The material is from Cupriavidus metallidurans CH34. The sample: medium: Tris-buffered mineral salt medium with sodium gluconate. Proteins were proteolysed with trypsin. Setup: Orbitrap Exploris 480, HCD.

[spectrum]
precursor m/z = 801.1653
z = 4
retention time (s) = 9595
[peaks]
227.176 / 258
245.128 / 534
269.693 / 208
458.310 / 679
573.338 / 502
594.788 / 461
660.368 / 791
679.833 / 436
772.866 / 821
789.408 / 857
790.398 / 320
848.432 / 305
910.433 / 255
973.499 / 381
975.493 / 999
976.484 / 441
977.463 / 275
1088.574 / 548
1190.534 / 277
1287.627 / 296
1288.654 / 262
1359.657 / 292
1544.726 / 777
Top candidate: LIPVIEDFRDTDVAGEPFVLWESN[Deamidated]AIVR (0.90)
PTMs: deamidation on N24
Formula: C147H225N35O45
Intensity explained: 47%
Backbone bonds with an ion: 7 of 27
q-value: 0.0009
From protein: Glutathione S-transferase (h, Q1LKD5)
Position in protein: 52-79
Protein's organism: Cupriavidus metallidurans
Measured neutral mass: 3200.632 Da
Explained peaks: 975.493 (y8), 789.408 (y7), 660.368 (y6), 458.310 (y4), 1088.574 (y9), 245.128 (internal PF), 573.338 (y5), 227.176 (b2)